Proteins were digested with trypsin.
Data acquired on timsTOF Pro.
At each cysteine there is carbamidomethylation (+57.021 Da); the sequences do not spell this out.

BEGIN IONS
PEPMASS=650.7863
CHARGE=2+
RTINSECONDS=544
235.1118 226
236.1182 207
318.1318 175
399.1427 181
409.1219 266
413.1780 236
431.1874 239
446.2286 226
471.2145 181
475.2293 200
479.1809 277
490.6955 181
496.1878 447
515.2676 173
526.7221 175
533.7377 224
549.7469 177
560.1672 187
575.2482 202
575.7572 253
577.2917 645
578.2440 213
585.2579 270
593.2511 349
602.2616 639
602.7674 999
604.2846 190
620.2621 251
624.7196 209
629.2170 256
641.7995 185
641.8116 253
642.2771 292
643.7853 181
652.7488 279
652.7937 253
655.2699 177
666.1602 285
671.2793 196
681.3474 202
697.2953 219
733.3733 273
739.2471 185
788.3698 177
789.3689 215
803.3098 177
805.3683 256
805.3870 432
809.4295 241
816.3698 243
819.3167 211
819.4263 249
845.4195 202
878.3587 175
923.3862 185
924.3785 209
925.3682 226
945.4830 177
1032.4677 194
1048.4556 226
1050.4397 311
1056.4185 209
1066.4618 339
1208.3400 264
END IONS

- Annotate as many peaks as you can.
  - b2, 235.1118
- int(HTC), 399.1427
- b4, 496.1878
- y9^2, 533.7377
- b5-H2O, 575.2482
- y5, 577.2917
- b5, 593.2511
- y10^2, 602.2616
- p-H2O^2, 641.7995
- p-NH3^2, 642.2771
- y7-NH3, 788.3698
- b7-H2O, 803.3098
- y7, 805.3870
- y9-H2O, 1048.4556
- y9, 1066.4618

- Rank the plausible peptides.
  #1 PHTCPMPTMTK, near certain, 98%

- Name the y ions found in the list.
  y5, y7, y9 and y10.